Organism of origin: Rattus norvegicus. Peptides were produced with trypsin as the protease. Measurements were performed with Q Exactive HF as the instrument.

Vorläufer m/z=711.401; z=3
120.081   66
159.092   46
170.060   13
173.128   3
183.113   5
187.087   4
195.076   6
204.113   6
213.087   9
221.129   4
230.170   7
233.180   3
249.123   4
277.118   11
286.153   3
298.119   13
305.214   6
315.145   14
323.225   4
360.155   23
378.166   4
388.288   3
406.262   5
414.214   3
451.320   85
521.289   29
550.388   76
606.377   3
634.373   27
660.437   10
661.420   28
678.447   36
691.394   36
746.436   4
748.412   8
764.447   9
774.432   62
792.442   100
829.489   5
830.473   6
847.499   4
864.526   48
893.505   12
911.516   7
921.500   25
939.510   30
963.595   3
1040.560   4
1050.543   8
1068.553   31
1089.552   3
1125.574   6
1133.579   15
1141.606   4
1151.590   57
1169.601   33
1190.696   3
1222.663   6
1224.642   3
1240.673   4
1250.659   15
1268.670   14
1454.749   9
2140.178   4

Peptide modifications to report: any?
Affirmative: a TMTpro tag on the N-terminus and a TMTpro tag on K13.

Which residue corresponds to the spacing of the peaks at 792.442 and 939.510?
A difference of 147.068 is observed; it matches phenylalanine (F), residue mass 147.068.

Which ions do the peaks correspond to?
{"y1": 451.320, "y2": 550.388, "y3": 678.447, "y4": 864.526, "y5": 963.595, "b1": 406.262, "b2": 521.289, "b3": 634.373, "b4": 691.394, "b5": 792.442, "b6": 939.510, "b7": 1068.553, "b8": 1169.601, "b9": 1268.670, "b10": 1454.749, "y3-H2O": 660.437, "y3-NH3": 661.420, "y4-NH3": 847.499, "b5-H2O": 774.432, "b6-H2O": 921.500, "b7-H2O": 1050.543, "b8-H2O": 1151.590, "b9-H2O": 1250.659, "a3": 606.377, "a5": 764.447, "a6": 911.516, "a7": 1040.560, "a8": 1141.606, "a9": 1240.673, "internal-TF-CO": 221.129, "internal-TF": 249.123, "internal-FE": 277.118, "internal-VW": 286.153, "internal-WQ": 315.145, "internal-TFE-H2O": 360.155, "internal-TFE": 378.166, "internal-VWQ": 414.214, "Imm-F": 120.081, "Imm-W": 159.092, "tag ion": 305.214}

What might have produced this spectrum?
{"[TMTpro]-TDIGTFETVWQVK[TMTpro]": "secure"}

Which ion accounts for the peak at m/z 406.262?
Peak at m/z 406.262, assigned b1: the first residue (T), charge 1+.

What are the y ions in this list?
y1, y2, y3, y4 and y5.